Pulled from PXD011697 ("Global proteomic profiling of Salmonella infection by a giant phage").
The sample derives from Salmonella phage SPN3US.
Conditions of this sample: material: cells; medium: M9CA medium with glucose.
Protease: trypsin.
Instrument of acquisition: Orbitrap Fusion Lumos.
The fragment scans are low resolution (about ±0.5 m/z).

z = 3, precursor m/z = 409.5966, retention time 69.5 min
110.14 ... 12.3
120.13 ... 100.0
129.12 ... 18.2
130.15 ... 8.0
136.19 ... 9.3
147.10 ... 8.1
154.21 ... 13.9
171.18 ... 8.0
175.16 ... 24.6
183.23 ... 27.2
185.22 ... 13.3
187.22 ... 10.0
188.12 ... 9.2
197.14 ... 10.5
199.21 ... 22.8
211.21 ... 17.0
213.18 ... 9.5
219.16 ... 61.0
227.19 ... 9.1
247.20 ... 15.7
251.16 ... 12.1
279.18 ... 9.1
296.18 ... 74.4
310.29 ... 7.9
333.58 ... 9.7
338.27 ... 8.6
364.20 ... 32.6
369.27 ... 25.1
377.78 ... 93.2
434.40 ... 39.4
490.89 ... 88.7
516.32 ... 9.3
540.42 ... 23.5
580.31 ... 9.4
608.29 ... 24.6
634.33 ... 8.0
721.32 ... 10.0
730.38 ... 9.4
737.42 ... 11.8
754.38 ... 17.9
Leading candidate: FVILPLVNRR (prob. 99%)
PTMs: none | Monoisotopic mass: 1225.7659 Da | Intensity explained: 50% | Backbone bonds with an ion: 5 of 9 | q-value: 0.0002 | Precursor neutral mass: 1225.768 Da
Peaks accounted for:
120.13: immonium F
175.16: y1
219.16: a2
247.20: b2
377.78: y6++
434.40: y7++
490.89: y8++
540.42: y9++
754.38: y6